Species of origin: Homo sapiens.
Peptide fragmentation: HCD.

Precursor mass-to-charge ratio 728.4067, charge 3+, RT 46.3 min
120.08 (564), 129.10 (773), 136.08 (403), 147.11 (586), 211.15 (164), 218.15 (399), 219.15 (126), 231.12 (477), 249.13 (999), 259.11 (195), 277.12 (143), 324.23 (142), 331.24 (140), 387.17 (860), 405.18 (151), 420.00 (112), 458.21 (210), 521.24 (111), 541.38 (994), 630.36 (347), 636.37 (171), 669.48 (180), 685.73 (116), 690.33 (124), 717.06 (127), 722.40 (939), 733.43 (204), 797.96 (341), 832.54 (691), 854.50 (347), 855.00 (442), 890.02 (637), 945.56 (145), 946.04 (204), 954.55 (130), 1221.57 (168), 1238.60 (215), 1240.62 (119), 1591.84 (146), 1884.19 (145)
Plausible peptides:
#1 FQ[Deamidated]ALEKKYNDIYKPLLAK: 0.70
#2 FQALEKKYN[Deamidated]DIYKPLLAK: 0.25
Protein match: Nucleosome assembly protein 1-like 5 (NAP1L5, Q96NT1); Species: Homo sapiens; Observed mass: 2182.198 Da
Ions assigned for the leading candidate:
120.08 564 imm(F)
129.10 773 y1-H2O
136.08 403 imm(Y)
147.11 586 y1
211.15 164 int(PL)
218.15 399 y2
219.15 126 ?
231.12 477 ?
249.13 999 a2
259.11 195 b2-H2O
277.12 143 b2
324.23 142 int(PLL)
331.24 140 y3
387.17 860 ?
405.18 151 ?
420.00 112 ?
458.21 210 ?
521.24 111 int(KYND)
541.38 994 y5
630.36 347 ?
636.37 171 ?
669.48 180 y6
685.73 116 ?
690.33 124 ?
717.06 127 ?
722.40 939 ?
733.43 204 y12 2+
797.96 341 ?
832.54 691 y7
854.50 347 ?
855.00 442 ?
890.02 637 ?
945.56 145 y16-NH3 2+
946.04 204 ?
954.55 130 ?
1221.57 168 b10-NH3
1238.60 215 b10
1240.62 119 ?
1591.84 146 ?
1884.19 145 ?